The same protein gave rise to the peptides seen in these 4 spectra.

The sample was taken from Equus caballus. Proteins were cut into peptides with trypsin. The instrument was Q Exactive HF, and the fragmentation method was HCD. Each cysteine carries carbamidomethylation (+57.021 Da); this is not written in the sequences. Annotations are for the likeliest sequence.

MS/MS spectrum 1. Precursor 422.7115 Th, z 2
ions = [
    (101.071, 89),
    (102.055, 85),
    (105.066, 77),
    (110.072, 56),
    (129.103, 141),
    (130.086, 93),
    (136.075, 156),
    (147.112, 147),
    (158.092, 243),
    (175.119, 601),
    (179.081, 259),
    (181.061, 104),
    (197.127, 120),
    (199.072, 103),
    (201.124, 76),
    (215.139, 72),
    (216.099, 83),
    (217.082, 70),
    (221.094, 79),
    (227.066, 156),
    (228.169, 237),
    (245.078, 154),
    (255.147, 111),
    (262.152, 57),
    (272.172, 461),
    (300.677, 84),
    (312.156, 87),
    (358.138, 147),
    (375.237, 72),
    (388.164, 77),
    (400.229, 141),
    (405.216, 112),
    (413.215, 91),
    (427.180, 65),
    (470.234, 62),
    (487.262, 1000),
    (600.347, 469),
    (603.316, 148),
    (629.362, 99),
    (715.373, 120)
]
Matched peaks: 175.119: y1 +R, 272.172: y2 +P, 400.229: y3 +Q, 487.262: y4 +S, 600.347: y5 +I, 300.677: y5^2, 715.373: y6 +D, 245.078: b2 +ED, 158.092: y1-NH3, 255.147: y2-NH3, 470.234: y4-NH3, 227.066: b2-H2O, 427.180: b4-H2O, 102.055: a1, 217.082: a2, 201.124: internal IS, 216.099: internal SQ, 101.071: imm. Q
Match: EDISQPR, high

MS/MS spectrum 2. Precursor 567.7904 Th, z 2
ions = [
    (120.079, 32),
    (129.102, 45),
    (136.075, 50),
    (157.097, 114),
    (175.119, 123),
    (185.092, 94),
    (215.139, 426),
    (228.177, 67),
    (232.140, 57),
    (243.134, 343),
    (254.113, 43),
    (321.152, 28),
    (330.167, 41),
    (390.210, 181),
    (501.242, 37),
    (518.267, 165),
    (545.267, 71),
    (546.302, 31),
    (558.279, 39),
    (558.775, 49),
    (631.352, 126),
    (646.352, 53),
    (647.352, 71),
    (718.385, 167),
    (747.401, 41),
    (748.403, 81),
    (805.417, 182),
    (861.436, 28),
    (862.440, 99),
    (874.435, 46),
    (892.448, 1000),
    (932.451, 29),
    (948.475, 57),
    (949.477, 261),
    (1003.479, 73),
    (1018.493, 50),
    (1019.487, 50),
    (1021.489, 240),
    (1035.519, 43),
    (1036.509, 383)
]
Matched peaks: 175.119: y1 +R, 232.140: y2 +G, 390.210: y4 +GT, 518.267: y5 +Q, 631.352: y6 +L, 718.385: y7 +S, 805.417: y8 +S, 892.448: y9 +S, 1021.489: y10 +E, 243.134: b2 +IE, 330.167: b3 +S, 501.242: y5-NH3, 874.435: y9-H2O, 1003.479: y10-H2O, 215.139: a2
Match: IESSSLQGTGR, high

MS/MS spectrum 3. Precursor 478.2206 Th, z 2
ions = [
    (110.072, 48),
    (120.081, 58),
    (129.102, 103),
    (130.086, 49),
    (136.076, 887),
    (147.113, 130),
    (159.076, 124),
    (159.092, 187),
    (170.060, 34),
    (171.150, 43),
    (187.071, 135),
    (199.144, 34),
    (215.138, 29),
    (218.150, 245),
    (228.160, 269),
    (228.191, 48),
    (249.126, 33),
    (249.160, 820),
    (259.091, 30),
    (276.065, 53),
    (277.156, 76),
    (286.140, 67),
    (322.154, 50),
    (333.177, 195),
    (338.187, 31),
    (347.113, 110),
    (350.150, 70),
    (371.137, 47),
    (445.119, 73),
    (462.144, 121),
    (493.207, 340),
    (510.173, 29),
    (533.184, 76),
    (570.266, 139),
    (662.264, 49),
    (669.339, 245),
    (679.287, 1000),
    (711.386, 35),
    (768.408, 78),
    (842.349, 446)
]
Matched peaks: 147.113: y1 +K, 218.150: y2 +A, 333.177: y3 +D, 493.207: y4 +C, 679.287: y5 +W, 842.349: y6 +Y, 277.156: b2 +LY, 129.102: y1-H2O, 130.086: y1-NH3, 662.264: y5-NH3, 249.160: a2, 159.076: internal DA-CO, 187.071: internal DA, 276.065: internal CD, 322.154: internal YW-CO, 350.150: internal YW, 462.144: internal WCD, 533.184: internal WCDA, 136.076: imm. Y, 159.092: imm. W
Match: LYWCDAK, high

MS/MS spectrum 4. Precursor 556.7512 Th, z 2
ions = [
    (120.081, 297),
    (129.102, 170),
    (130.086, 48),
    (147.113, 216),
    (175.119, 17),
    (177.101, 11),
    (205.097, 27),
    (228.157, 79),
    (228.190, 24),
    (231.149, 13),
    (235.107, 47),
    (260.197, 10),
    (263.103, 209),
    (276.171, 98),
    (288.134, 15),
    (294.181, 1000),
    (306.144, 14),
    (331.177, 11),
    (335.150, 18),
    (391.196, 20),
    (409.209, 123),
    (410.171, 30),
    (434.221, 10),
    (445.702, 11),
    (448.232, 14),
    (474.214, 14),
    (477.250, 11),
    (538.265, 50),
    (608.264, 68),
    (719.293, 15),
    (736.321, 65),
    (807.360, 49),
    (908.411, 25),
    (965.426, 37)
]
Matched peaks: 175.119: y1 +R, 335.150: y2 +C, 448.232: y3 +L, 608.264: y4 +C, 736.321: y5 +Q, 807.360: y6 +A, 908.411: y7 +T, 965.426: y8 +G, 205.097: b2 +FG, 306.144: b3 +T, 719.293: y5-NH3, 445.702: y7-H2O^2, 474.214: y8-H2O^2, 288.134: b3-H2O, 177.101: a2, 120.081: imm. F
Match: FGTAQCLCR, high

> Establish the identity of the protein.
Pro-epidermal growth factor (EGF, F7B762).

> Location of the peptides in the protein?
EDISQPR (595-601), IESSSLQGTGR (623-633), LYWCDAK (656-662), FGTAQCLCR (760-768).

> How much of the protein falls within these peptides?
A total of 34 of 1209 residues (3%).